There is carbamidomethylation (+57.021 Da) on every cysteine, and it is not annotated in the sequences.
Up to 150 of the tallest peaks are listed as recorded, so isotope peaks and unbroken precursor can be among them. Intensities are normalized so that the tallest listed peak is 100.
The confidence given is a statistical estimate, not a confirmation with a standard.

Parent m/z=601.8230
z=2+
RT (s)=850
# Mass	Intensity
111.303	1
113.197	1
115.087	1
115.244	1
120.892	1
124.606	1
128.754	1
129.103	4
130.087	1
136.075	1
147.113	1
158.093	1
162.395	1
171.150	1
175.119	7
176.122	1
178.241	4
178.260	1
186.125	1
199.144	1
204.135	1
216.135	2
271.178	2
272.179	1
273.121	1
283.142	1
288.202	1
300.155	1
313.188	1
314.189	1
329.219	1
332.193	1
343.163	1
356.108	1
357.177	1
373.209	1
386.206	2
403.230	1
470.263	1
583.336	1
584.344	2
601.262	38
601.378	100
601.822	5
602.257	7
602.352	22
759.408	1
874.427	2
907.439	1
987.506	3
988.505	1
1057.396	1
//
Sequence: SKLDQEVAQGK (prob. 99%)
Modifications: none; Formula: C50H87N15O19; Calculated monoisotopic mass: 1201.6303 Da; Mass error: +1.0 ppm; Matched intensity: 12%; Bonds covered: 7 of 10; Residues whose order the peaks leave open: S1-K2, Q5-V7
Identified fragments: 129.103 (y1-H2O); 130.087 (y1-NH3); 147.113 (y1); 186.125 (y2-H2O); 204.135 (y2); 216.135 (b2); 300.155 (internal-EVA); 329.219 (b3); 332.193 (y3); 357.177 (internal-LDQ); 386.206 (y4-NH3); 403.230 (y4); 601.822 (parent²⁺); 759.408 (y7); 874.427 (y8); 987.506 (y9); 988.505 (y9+i)

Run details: The sample was sourced from Moorella thermoacetica ATCC 39073. Sample conditions: strain: ATCC 39073. Proteins were subjected to digestion with trypsin. Instrument: Orbitrap Fusion Lumos (fragmentation by HCD).